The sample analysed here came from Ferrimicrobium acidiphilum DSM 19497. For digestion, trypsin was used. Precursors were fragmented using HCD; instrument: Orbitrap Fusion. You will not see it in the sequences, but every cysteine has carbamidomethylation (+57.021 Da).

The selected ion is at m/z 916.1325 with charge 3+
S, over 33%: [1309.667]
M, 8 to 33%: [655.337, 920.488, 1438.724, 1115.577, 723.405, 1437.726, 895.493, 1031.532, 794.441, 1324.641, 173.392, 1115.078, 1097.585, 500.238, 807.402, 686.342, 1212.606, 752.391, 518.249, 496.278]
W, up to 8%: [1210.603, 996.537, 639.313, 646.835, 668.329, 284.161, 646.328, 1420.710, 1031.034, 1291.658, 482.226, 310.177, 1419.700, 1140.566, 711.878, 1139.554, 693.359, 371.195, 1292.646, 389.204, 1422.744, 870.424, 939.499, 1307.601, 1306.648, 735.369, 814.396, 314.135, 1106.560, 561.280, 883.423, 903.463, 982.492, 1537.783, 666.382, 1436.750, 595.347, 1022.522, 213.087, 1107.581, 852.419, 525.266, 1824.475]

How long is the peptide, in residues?
28 amino acid residues.

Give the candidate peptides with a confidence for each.
TSLSQ[Deamidated]PAPSPTAANLPDTTTAGAVSVYK, 0.99

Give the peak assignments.
| m/z | ion |
|---|---|
| 310.18 | y(2) +YK |
| 496.28 | y(4) +SV |
| 595.35 | y(5) +V |
| 666.38 | y(6) +A |
| 723.41 | y(7) +G |
| 794.44 | y(8) +A |
| 895.49 | y(9) +T |
| 996.54 | y(10) +T |
| 1097.59 | y(11) +T |
| 1212.61 | y(12) +D |
| 1309.67 | y(13) +P |
| 655.34 | y(13)++ |
| 1422.74 | y(14) +L |
| 711.88 | y(14)++ |
| 1031.03 | y(21)++ |
| 1115.08 | y(23)++ +PA |
| 389.20 | b(4) |
| 518.25 | b(5) +Q[Deamidated] |
| 686.34 | b(7) +PA |
| 870.42 | b(9) +PS |
| 1139.55 | b(12) +PTA |
| 1210.60 | b(13) +A |
| 1324.64 | b(14) +N |
| 1437.73 | b(15) +L |
| 1291.66 | y(13)-H2O |
| 1292.65 | y(13)-NH3 |
| 646.33 | y(13)-H2O++ |
| 1022.52 | y(21)-NH3++ |
| 1106.56 | y(23)-NH3++ |
| 284.16 | b(3)-H2O |
| 371.20 | b(4)-H2O |
| 500.24 | b(5)-H2O |
| 668.33 | b(7)-H2O |
| 852.42 | b(9)-H2O |
| 1307.60 | b(14)-NH3 |
| 1419.70 | b(15)-H2O |
| 1420.71 | b(15)-NH3 |
| 213.09 | internal PD |
| 314.14 | internal SQ[Deamidated]P |
| 525.27 | internal PSPTAA |
| 646.84 | y(13)-H2O++ isotope |
| 1115.58 | y(23)++ isotope |
| 1140.57 | b(12) isotope |
| 1438.72 | b(15) isotope |

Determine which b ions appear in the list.
b4, b5, b7, b9, b12, b13, b14 and b15.

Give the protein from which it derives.
Periplasmic oligopeptide-binding protein (oppA, A0A0D8FXN5), residues 215 to 242.